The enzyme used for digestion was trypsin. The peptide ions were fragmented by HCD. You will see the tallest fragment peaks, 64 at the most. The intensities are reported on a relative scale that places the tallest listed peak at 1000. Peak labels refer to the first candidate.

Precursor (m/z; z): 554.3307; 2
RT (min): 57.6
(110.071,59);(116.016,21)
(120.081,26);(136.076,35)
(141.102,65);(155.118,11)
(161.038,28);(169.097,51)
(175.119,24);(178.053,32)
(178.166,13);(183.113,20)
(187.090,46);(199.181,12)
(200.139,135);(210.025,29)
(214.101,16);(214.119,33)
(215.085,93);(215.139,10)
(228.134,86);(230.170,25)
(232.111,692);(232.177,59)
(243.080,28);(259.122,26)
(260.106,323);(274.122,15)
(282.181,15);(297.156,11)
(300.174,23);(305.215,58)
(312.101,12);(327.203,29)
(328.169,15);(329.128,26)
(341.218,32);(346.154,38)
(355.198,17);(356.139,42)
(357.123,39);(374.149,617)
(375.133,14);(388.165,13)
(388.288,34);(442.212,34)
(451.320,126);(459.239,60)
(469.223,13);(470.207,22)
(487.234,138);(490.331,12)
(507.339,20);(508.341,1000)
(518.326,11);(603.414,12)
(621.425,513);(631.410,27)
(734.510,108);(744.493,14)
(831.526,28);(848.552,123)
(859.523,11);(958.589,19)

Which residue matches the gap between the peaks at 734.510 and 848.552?
The gap is 114.042, which matches asparagine (N), residue mass 114.043.

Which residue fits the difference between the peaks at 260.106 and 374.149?
The spacing of 114.043 matches asparagine (N), whose residue mass is 114.043.

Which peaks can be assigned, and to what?
  451.320 y1 +K(tmtpro)
  508.341 y2 +G
  621.425 y3 +I
  734.510 y4 +L
  848.552 y5 +N
  260.106 b2 +C(cam)V
  374.149 b3 +N
  487.234 b4 +L
  490.331 y2-H2O
  603.414 y3-H2O
  831.526 y5-NH3
  356.139 b3-H2O
  357.123 b3-NH3
  469.223 b4-H2O
  470.207 b4-NH3
  232.111 a2
  346.154 a3
  459.239 a4
  200.139 internal NL-CO
  214.119 internal VN
  228.134 internal NL
  327.203 internal VNL
  341.218 internal NLI
  305.215 whole tag

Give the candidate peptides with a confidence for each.
C(cam)VNLIGK(tmtpro) (almost certain, 99%)

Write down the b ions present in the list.
b2, b3 and b4.

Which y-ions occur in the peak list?
y1, y2, y3, y4 and y5.

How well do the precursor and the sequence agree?
The theoretical m/z is 554.3294, which gives an error of +2.3 ppm.